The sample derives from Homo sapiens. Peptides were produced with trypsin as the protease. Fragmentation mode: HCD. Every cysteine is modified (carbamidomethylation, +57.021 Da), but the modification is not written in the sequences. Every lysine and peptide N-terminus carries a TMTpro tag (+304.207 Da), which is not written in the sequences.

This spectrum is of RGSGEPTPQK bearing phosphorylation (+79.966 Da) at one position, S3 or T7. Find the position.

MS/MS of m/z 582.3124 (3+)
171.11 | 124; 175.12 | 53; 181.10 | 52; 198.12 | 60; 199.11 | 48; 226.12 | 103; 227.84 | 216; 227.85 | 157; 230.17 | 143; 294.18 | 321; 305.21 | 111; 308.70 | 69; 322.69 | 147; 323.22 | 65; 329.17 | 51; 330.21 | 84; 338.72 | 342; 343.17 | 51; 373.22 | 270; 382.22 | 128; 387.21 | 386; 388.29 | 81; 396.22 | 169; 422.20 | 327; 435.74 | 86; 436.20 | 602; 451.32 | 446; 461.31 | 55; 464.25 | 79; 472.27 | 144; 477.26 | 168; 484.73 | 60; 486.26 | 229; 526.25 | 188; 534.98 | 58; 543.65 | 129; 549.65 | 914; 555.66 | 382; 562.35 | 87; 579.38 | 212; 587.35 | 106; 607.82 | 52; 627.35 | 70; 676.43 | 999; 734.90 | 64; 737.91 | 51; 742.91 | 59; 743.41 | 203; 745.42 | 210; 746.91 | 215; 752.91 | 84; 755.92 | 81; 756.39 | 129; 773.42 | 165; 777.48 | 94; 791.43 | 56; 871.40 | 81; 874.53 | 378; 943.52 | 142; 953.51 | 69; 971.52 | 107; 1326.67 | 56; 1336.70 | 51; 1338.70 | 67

The modification is on S3: RGS(+79.97)GEPTPQK. The ions b_5++ at 436.20, y_4+ at 777.48 and y_5+ at 874.53 fit S3 and not T7.

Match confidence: 99%
Fragment ions: 171.11 -> internal PT-CO; 181.10 -> internal PT-H2O; 198.12 -> internal PQ-CO; 199.11 -> internal PT; 226.12 -> internal PQ; 294.18 -> b_3-H3PO4++; 305.21 -> intact tag; 322.69 -> b_4-H3PO4++; 330.21 -> y_3-NH3++; 338.72 -> y_3++; 343.17 -> b_3++; 387.21 -> b_5-H3PO4++; 435.74 -> b_6-H3PO4++; 436.20 -> b_5++; 451.32 -> y_1+; 461.31 -> b_1+; 484.73 -> b_6++; 486.26 -> b_7-H3PO4++; 526.25 -> b_7-H2O++; 549.65 -> precursor-H3PO4+++; 562.35 -> y_2-NH3+; 579.38 -> y_2+; 587.35 -> b_3-H3PO4+; 676.43 -> y_3+; 773.42 -> b_5-H3PO4+; 777.48 -> y_4+; 871.40 -> b_5+; 874.53 -> y_5+; 971.52 -> b_7-H3PO4+